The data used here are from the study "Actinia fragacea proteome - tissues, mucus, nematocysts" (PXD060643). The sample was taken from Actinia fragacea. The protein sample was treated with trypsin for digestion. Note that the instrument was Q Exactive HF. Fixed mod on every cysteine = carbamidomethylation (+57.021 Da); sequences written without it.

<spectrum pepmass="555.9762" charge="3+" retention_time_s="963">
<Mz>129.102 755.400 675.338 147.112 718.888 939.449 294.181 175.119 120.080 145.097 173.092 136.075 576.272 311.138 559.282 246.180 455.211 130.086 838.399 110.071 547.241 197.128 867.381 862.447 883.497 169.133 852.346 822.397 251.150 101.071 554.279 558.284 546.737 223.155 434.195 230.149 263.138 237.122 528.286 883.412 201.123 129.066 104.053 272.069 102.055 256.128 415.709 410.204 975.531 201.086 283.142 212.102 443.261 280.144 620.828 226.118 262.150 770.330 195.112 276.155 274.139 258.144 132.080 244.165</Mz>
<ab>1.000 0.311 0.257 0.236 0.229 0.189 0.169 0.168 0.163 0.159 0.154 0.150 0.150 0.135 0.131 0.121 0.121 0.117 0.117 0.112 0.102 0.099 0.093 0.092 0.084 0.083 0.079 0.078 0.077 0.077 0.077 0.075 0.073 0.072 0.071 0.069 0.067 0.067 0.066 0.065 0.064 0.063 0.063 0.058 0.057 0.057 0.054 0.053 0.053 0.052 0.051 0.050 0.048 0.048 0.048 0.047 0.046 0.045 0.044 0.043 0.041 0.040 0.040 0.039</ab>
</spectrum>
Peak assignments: y1 175.119; y2 262.150; y5 559.282; y5++ 280.144; y7 755.400; y8 883.497; y11++ 620.828; y13++ 718.888; b2 230.149; imm E 102.055
Proposed sequence: TKPVEEVKPVPAESR
ID confidence: almost certain, 99%
PTMs: none | Molecular formula: C73H124N20O24 | Monoisotopic mass: 1664.9097 Da | Error: -1.8 ppm | Explained intensity: 17% | Cleavages seen: 7 of 14 | Observed mass: 1664.907 Da | Residues whose order the peaks leave open: T1-K2, P3-V4, E5-V7, P9-V10, P11-E13
Likely interfering peptide: TATYVNTEGR, charge 2, m/z 556.27; its peaks: b2 173.092; b3 274.139; y5 576.272; y6 675.338; y7 838.399; y8 939.449